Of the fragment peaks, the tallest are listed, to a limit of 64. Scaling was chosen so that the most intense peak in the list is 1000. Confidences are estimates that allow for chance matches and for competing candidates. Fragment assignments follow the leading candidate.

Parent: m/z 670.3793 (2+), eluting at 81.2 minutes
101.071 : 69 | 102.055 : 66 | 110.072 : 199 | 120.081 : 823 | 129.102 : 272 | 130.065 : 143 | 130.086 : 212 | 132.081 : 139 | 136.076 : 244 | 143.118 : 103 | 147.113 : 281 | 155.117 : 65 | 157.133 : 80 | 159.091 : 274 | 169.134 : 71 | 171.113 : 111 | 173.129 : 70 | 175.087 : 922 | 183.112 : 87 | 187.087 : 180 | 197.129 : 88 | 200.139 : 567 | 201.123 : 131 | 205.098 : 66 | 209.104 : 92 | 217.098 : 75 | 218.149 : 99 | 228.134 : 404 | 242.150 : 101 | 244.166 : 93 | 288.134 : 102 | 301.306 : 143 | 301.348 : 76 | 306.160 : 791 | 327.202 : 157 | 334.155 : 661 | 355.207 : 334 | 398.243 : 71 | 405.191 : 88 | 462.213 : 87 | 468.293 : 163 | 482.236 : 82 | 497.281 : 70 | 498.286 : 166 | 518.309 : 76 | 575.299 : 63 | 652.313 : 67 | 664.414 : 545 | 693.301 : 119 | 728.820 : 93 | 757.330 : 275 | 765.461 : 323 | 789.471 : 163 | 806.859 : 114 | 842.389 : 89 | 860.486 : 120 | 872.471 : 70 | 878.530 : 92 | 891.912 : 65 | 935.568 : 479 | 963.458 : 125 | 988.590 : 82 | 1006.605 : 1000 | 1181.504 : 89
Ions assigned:
147.113,y1 +K
218.149,y2 +A
355.207,y3 +H
468.293,y4 +L
664.414,y6 +PV
765.461,y7 +T
935.568,y9 +GL
1006.605,y10 +A
334.155,b2 +FW
405.191,b3 +A
462.213,b4 +G
575.299,b5 +L
872.471,b8 +TPV
129.102,y1-H2O
130.086,y1-NH3
200.139,y2-H2O
201.123,y2-NH3
988.590,y10-H2O
306.160,a2
143.118,int(GL-CO)
169.134,int(PV-CO)
171.113,int(GL)
197.129,int(PV)
209.104,int(HA)
242.150,int(AGL)
518.309,int(PVLHA)
110.072,imm. H
120.081,imm. F
159.091,imm. W
Peptide: FWAGLTPVLHAK [high, 99%]
Modifications: none; Chemical formula: C66H98N16O14; Calculated mass: 1338.7448 Da; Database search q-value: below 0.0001

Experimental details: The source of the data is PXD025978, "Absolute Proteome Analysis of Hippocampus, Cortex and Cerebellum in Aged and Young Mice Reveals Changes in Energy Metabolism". Derived from Mus musculus. Conditions of this sample: strain: C57BL/10J; extract: SDS lysate, MED FASP LysC and trypsin digest. Digestion enzyme: trypsin. Measured on Q Exactive HF (HCD).